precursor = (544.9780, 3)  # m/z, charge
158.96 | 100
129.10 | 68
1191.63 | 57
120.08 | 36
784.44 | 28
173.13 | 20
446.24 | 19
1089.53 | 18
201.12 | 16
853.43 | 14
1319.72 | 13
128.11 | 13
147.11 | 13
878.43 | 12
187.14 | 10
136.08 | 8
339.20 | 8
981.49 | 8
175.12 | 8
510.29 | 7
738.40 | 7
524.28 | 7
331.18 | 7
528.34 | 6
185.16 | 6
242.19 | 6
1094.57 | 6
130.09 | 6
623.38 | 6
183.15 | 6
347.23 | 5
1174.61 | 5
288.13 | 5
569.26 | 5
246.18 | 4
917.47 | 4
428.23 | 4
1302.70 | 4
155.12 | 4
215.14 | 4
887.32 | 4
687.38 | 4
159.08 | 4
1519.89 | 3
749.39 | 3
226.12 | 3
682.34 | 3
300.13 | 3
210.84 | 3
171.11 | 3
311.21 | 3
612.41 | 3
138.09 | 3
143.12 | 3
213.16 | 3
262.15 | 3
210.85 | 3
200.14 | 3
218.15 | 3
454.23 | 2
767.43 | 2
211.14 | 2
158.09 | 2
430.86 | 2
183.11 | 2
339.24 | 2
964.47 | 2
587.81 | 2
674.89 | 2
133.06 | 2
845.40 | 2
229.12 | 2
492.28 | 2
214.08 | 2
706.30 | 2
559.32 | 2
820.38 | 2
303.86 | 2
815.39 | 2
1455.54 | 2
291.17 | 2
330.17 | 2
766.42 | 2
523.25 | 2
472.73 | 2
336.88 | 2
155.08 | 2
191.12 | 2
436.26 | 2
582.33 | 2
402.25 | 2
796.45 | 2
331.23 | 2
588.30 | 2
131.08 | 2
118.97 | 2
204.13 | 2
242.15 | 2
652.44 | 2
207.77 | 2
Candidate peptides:
* VTLKPLQDDIYTVK: 0.99
Calculated monoisotopic mass: 1631.9134 Da | Precursor mass error: -0.8 ppm | Bonds covered: 13 of 13 | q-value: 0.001 | Protein match: Putative Copper resistance D domain protein (NCAV_1576, A0A2K5ASY5) | Residues: 93-106 | Taxon: Candidatus Nitrosocaldus
Ions assigned:
m/z 129.10: y1-H2O
m/z 130.09: y1-NH3
m/z 136.08: Y immonium
m/z 147.11: y1
m/z 173.13: a2
m/z 183.11: b2-H2O
m/z 201.12: b2
m/z 246.18: y2
m/z 339.20: internal PLQ
m/z 339.24: internal LKP
m/z 347.23: y3
m/z 454.23: internal PLQD
m/z 492.28: y4-H2O
m/z 510.29: y4
m/z 569.26: internal PLQDD
m/z 587.81: y10-NH3++
m/z 623.38: y5
m/z 652.44: b6
m/z 682.34: internal PLQDDI
m/z 738.40: y6
m/z 767.43: y13++
m/z 853.43: y7
m/z 964.47: y8-NH3
m/z 981.49: y8
m/z 1094.57: y9
m/z 1174.61: y10-NH3
m/z 1191.63: y10
m/z 1302.70: y11-NH3
m/z 1319.72: y11

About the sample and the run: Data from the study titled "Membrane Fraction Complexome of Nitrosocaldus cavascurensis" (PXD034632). Derived from Candidatus Nitrosocaldus cavascurensis. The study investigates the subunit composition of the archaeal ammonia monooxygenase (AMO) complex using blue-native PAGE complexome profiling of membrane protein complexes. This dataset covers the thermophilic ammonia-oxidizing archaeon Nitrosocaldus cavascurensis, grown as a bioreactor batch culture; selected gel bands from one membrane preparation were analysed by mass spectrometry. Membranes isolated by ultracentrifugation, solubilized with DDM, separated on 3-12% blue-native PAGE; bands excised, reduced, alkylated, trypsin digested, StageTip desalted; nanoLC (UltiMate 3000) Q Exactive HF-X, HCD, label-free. The sample: material: cell membrane fraction; medium: freshwater medium with 1 mM ammonium chloride and 1 mM pyruvate; setting: bioreactor batch culture at 68 °C, pH 7.0; extract: n-dodecyl-beta-D-maltoside solubilized membrane proteins, blue-native PAGE gel bands. Protein digestion was performed with trypsin. Multiply charged fragments may be listed at their singly charged m/z, since the data were charge-deconvoluted.